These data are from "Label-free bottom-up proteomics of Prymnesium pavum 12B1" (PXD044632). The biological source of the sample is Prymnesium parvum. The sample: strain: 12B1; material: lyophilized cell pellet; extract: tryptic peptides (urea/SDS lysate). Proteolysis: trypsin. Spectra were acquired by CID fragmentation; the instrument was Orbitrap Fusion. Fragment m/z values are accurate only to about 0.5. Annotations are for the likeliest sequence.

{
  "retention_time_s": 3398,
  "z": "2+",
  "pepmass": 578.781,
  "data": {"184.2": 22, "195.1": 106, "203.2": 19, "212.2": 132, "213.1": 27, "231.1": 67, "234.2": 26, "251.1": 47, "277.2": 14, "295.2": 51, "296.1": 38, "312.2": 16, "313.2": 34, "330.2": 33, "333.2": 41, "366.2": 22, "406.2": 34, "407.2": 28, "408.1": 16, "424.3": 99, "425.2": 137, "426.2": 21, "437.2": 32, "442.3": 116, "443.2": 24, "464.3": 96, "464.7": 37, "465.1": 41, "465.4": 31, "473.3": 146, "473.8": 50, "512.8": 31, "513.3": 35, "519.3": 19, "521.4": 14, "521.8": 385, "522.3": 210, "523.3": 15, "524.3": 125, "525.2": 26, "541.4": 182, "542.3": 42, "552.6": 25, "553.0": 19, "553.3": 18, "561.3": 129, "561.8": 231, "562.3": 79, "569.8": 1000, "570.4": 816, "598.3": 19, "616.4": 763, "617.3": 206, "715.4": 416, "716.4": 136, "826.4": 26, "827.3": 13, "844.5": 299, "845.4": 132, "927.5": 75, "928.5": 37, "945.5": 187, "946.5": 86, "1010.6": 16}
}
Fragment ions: y3 at 333.2, y4 at 519.3, y5 at 616.4, y6 at 715.4, y7 at 844.5, y8 at 945.5, y8^2 at 473.3, y9^2 at 521.8, b2 at 212.2, b3 at 313.2, b4 at 442.3, b5 at 541.4, b9 at 1010.6, y5-18 at 598.3, y7-18 at 826.4, y8-18 at 927.5, y8-18^2 at 464.3, b2-17 at 195.1, b3-18 at 295.2, b4-18 at 424.3, b4-17 at 425.2, b5-17 at 524.3, a2 at 184.2, precursor-18^2 at 569.8, b4-17 isotope at 426.2, b4 isotope at 443.2, b5-17 isotope at 525.2, b5 isotope at 542.3, y5 isotope at 617.3, y6 isotope at 716.4, y7-18 isotope at 827.3, y7 isotope at 845.4, y8 isotope at 946.5
Match: NPTEVPWGEK
Conf.: 99%
Calculated monoisotopic mass: 1155.5560 Da
Bond coverage: 8 of 9
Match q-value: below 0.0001
Neutral mass: 1155.547 Da
Stretches of unproven order: G8-E9